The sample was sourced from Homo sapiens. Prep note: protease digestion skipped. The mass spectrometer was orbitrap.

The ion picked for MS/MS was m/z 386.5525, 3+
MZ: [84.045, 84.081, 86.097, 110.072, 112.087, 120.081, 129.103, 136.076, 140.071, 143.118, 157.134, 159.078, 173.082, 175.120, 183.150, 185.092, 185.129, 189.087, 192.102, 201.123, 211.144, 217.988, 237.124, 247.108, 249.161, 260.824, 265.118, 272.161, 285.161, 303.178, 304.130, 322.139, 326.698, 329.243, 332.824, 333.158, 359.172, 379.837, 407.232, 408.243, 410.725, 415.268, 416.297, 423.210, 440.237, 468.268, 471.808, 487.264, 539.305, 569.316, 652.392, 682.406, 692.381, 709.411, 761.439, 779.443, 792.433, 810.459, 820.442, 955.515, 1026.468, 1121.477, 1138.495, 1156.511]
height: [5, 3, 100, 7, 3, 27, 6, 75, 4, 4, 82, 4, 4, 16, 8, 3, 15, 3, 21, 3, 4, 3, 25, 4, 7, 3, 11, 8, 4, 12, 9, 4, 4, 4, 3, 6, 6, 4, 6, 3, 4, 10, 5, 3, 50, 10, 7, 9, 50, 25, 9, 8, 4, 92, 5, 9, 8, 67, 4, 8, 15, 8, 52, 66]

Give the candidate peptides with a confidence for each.
ALYTGLVHQR
Match confidence: very strong

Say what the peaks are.
175.12  y1
303.18  y2
440.24  y3
539.31  y4
652.39  y5
326.70  y5++
709.41  y6
810.46  y7
487.26  y8++
185.13  b2
423.21  y3-NH3
692.38  y6-NH3
955.52  y8-H2O
157.13  a2
159.08  internal TG
237.12  internal YT-CO
247.11  internal YT-H2O
265.12  internal YT
272.16  internal TGL
304.13  internal YTG-H2O
322.14  internal YTG
84.05  imm. Q-NH3
86.10  imm. L/I
110.07  imm. H
112.09  imm. R-NH3
136.08  imm. Y